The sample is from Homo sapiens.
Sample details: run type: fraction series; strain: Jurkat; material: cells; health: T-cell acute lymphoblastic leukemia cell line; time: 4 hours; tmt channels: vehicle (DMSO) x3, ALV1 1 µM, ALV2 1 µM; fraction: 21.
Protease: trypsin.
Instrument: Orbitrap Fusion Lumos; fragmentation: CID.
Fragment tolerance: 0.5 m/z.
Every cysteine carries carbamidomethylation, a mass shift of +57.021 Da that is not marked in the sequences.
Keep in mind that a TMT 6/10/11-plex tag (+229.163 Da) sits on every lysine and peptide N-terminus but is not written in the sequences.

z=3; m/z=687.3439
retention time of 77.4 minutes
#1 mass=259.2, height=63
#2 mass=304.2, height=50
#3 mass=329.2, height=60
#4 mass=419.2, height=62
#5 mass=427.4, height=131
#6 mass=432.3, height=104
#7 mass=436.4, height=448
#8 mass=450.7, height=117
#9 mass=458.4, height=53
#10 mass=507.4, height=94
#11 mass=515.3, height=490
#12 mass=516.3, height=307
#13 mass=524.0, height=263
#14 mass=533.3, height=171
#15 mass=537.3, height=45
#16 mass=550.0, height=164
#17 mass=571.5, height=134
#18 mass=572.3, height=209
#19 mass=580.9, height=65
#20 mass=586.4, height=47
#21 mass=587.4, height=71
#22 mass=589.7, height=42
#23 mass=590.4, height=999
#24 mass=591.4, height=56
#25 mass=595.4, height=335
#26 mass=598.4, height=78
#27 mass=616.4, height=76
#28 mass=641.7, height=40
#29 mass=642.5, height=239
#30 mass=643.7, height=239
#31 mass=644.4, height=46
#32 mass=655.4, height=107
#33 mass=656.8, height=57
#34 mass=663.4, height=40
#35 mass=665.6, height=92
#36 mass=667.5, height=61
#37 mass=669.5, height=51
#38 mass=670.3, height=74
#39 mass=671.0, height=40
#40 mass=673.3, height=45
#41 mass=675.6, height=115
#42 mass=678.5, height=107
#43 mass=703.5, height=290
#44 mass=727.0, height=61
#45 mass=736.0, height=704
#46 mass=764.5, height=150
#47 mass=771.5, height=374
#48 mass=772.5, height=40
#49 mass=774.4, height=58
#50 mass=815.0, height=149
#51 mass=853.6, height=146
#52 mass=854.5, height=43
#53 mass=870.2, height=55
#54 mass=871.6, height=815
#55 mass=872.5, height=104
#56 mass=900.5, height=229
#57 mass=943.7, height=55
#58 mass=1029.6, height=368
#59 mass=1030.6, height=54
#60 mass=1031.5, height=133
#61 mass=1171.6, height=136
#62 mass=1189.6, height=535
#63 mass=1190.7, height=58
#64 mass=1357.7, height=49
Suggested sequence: EVLAEEECPALGTQER (prob. 99%)
Modifications: only the fixed ones; Formula: C83[13C]4H143N22[15N]O32S; Theoretical neutral mass: 2059.0095 Da; Precursor mass error: +0.2 ppm; Matched intensity: 75%; Backbone bonds with an ion: 14 of 15; Protein: Zinc finger protein 316 (ZNF316, A6NFI3); Protein positions: 88-103; Organism: Homo sapiens; Neutral mass: 2059.010 Da; Order taken from the database: E1-V2
Marked peaks: 304.2 -> y(2) | 432.3 -> y(3) | 533.3 -> y(4) | 590.4 -> y(5) | 703.5 -> y(6) | 774.4 -> y(7) | 871.6 -> y(8) | 436.4 -> y(8)^2 | 1031.5 -> y(9) | 580.9 -> y(10)^2 | 458.4 -> b(2) | 571.5 -> b(3) | 642.5 -> b(4) | 771.5 -> b(5) | 900.5 -> b(6) | 1029.6 -> b(7) | 1189.6 -> b(8) | 595.4 -> b(8)^2 | 1357.7 -> b(10) | 736.0 -> b(11)^2 | 764.5 -> b(12)^2 | 815.0 -> b(13)^2 | 943.7 -> b(15)^2 | 853.6 -> y(8)-18 | 427.4 -> y(8)-18^2 | 507.4 -> y(9)-18^2 | 1171.6 -> b(8)-18 | 586.4 -> b(8)-18^2 | 727.0 -> b(11)-18^2 | 870.2 -> b(14)-18^2 | 515.3 -> y(4)-18 or b(7)^2 | 591.4 -> y(5) 13C | 772.5 -> b(5) 13C | 872.5 -> y(8) 13C | 1030.6 -> b(7) 13C | 1190.7 -> b(8) 13C